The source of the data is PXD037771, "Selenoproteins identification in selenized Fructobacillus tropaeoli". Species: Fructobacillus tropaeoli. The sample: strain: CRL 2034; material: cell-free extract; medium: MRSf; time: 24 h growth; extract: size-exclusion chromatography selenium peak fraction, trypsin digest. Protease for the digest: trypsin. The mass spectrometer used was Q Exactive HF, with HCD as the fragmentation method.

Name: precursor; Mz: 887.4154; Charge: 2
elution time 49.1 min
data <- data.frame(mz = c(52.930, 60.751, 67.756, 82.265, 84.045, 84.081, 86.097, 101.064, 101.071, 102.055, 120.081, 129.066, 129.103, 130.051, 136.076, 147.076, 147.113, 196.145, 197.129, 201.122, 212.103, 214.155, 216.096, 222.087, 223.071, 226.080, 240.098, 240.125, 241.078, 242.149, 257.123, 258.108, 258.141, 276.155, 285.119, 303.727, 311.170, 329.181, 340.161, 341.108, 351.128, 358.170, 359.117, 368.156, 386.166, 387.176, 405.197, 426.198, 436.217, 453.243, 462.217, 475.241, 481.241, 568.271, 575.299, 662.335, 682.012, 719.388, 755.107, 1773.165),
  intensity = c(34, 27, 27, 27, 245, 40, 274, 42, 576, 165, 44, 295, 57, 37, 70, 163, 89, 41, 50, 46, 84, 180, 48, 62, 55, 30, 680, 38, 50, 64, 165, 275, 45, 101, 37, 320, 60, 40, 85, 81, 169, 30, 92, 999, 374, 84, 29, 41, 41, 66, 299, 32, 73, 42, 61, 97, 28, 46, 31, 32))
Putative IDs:
1) EQQISYSFESLGEEK (99%)
Modified residues: none | Chemical formula: C77H116N18O30 | Monoisotopic mass: 1772.8105 Da | Error: +3.3 ppm | Intensity explained: 70% | Bonds covered: 8 of 14 | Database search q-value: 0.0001 | From protein: D-alanine--D-alanine ligase (ddl, A0ABM9MTG1) | Protein positions: 359-373 | Taxon: Fructobacillus tropaeoli
Peaks accounted for:
- 147.113: y1
- 276.155: y2
- 405.197: y3
- 462.217: y4
- 575.299: y5
- 662.335: y6
- 258.108: b2
- 386.166: b3
- 129.103: y1-H2O
- 240.098: b2-H2O
- 241.078: b2-NH3
- 368.156: b3-H2O
- 481.241: b4-H2O
- 568.271: b5-H2O
- 102.055: a1
- 358.170: a3
- 201.122: IS internal
- 214.155: QI-CO internal
- 242.149: QI internal
- 257.123: QQ internal
- 311.170: QIS-H2O internal
- 329.181: QIS internal
- 84.045: E-H2O immonium
- 84.081: K-NH3 immonium
- 86.097: L/I immonium
- 101.071: Q immonium
- 120.081: F immonium
- 136.076: Y immonium